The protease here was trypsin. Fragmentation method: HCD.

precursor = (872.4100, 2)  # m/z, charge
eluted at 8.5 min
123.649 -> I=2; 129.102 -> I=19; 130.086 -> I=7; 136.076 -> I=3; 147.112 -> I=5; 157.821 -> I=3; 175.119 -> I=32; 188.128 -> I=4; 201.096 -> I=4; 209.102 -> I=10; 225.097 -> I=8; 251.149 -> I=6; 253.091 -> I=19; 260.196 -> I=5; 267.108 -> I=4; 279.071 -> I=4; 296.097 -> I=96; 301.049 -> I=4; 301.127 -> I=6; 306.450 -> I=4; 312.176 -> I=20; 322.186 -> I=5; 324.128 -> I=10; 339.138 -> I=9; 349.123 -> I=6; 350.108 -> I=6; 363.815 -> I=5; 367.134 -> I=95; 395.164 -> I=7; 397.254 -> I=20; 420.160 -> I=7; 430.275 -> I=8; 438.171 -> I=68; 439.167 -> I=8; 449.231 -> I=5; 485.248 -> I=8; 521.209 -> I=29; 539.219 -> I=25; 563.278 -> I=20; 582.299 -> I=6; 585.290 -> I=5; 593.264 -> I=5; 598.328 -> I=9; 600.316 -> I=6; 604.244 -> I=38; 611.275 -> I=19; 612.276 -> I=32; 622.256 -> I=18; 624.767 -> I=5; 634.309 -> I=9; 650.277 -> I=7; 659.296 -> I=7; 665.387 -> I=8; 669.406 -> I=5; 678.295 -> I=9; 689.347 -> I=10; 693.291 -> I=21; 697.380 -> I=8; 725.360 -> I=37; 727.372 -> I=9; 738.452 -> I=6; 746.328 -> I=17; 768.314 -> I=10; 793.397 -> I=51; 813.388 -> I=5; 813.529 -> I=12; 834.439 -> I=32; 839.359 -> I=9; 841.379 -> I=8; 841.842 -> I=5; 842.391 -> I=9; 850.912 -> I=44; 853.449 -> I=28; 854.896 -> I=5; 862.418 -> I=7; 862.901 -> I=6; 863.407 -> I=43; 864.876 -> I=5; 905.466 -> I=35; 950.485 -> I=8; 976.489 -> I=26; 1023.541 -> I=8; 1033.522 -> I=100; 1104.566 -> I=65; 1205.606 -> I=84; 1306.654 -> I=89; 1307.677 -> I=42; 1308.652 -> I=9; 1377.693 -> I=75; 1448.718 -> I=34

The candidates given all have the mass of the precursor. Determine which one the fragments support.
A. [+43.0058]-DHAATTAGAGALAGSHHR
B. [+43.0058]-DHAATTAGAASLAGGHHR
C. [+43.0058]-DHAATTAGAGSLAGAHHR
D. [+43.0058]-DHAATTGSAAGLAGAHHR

It's B: [+43.0058]-DHAATTAGAASLAGGHHR.

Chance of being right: 99%
Peak identities:
1033.522 → y11
296.097 → b2
367.134 → b3
1306.654 → y14
1205.606 → y13
1377.693 → y15
438.171 → b4
1104.566 → y12
793.397 → y17++
863.407 → prec-H2O++
905.466 → y9
1448.718 → y16
834.439 → y8
175.119 → y1
521.209 → b5-H2O
976.489 → y10
539.219 → b5
693.291 → b7-H2O
312.176 → y2
563.278 → y5
622.256 → b6-H2O
689.347 → y15++
209.102 → int(HA)
768.314 → b8
634.309 → y6
839.359 → b9
339.138 → a3
420.160 → b4-H2O
349.123 → b3-H2O
449.231 → y3